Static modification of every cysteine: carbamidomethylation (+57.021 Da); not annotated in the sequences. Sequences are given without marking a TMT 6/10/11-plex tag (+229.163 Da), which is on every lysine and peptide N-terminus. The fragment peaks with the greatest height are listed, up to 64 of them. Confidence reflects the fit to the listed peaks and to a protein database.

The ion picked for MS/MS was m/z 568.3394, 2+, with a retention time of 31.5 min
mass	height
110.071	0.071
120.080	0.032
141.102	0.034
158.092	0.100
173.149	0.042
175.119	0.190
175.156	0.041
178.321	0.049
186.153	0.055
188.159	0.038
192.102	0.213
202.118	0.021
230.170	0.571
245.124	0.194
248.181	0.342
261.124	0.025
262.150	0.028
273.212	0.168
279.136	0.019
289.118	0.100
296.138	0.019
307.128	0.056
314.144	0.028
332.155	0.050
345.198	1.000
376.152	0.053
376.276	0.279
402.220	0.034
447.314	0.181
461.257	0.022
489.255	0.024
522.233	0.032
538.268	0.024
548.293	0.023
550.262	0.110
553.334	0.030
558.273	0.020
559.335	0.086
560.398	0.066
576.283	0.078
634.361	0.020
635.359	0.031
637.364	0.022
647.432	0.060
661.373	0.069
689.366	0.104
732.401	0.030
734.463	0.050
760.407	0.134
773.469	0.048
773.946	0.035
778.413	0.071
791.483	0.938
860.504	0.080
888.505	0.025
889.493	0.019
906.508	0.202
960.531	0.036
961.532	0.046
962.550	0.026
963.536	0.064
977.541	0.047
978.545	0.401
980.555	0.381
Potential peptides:
- DGSSLAK (likely, 70%)
What each peak is:
b1 345.198
y6 791.483
cleaved tag 230.170
y1 376.276
y2 447.314
b6 760.407
b5 689.366
precursor-H2O^2 559.335
b4 576.283
a5 661.373
y3 560.398
y4 647.432
y5 734.463
y6-H2O 773.469
b2 402.220
b3 489.255
a4 548.293
a3 461.257
b4-H2O 558.273

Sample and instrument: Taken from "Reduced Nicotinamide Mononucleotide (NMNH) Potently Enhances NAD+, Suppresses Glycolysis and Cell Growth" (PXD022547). The sample was obtained from Homo sapiens. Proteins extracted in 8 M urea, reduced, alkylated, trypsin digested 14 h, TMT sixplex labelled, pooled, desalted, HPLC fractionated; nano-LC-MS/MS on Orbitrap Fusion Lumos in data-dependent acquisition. Experimental condition: material: cultured cells. Proteolytic enzyme: trypsin. Run on Orbitrap Fusion Lumos, fragmented with HCD.